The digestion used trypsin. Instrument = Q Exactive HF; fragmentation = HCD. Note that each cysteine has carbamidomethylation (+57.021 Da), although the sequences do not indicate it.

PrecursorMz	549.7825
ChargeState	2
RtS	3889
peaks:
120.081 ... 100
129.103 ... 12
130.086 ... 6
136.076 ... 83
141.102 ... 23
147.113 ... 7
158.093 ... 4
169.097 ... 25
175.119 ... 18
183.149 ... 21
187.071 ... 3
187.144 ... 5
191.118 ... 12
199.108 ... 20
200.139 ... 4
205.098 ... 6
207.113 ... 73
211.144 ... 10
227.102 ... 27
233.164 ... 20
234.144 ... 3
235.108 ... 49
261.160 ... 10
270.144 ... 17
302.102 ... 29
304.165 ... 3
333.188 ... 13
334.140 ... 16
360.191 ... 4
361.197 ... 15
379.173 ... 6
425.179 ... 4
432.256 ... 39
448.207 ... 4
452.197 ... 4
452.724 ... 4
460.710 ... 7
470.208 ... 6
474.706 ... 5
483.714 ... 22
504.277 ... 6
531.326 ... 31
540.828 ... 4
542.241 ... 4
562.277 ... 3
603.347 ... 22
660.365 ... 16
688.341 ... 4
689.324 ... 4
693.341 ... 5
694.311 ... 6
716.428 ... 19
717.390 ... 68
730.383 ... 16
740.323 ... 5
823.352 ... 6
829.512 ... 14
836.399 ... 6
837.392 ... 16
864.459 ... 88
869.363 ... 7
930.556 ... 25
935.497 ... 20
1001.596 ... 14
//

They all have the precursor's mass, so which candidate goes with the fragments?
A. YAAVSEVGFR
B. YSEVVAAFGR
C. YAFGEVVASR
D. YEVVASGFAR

C fits best. Ion types: b and y; matched: 5 for A, 2 for B, 9 for C and 3 for D.

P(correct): 0.99
Fragment annotation: 175.12: y1, 333.19: y3, 432.26: y4, 531.33: y5, 660.37: y6, 717.39: y7, 864.46: y8, 935.50: y9, 235.11: b2, 158.09: y1-NH3, 207.11: a2, 187.07: internal-GE, 205.10: internal-FG, 334.14: internal-FGE, 120.08: Imm-F, 136.08: Imm-Y